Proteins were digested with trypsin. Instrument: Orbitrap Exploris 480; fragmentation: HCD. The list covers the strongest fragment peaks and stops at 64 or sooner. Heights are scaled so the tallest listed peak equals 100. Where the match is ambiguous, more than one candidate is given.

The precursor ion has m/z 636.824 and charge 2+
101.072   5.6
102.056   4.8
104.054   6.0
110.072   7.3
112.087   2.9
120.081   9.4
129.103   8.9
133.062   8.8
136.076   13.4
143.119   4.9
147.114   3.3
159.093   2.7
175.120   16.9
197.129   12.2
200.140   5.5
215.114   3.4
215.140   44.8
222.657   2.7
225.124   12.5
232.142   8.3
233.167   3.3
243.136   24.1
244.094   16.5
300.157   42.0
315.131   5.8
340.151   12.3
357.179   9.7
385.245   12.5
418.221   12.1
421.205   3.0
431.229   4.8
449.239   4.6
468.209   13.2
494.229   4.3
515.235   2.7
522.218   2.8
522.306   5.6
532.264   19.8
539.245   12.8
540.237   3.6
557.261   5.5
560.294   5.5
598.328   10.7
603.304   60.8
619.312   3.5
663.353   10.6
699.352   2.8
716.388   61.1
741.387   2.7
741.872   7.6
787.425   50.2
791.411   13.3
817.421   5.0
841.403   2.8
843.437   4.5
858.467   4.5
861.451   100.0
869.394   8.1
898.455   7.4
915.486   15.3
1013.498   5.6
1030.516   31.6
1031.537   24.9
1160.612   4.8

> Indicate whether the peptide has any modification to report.
No.

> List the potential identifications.
ELDQALANWGR, probability 99%

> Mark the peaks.
- 175.120: y1 +R
- 232.142: y2 +G
- 418.221: y3 +W
- 532.264: y4 +N
- 603.304: y5 +A
- 716.388: y6 +L
- 787.425: y7 +A
- 915.486: y8 +Q
- 1030.516: y9 +D
- 243.136: b2 +EL
- 557.261: b5 +DQA
- 741.387: b7 +LA
- 215.114: y2-NH3
- 515.235: y4-NH3
- 898.455: y8-NH3
- 225.124: b2-H2O
- 340.151: b3-H2O
- 468.209: b4-H2O
- 539.245: b5-H2O
- 540.237: b5-NH3
- 102.056: a1
- 215.140: a2
- 244.094: internal-DQ
- 315.131: internal-DQA
- 357.179: internal-LDQ
- 101.072: Imm-Q
- 112.087: Imm-R-NH3
- 159.093: Imm-W

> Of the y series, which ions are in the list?
y1, y2, y3, y4, y5, y6, y7, y8 and y9.

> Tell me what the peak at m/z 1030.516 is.
The peak at m/z 1030.516 comes from y9, that is, the last 9 residues (DQALANWGR), charge 1+.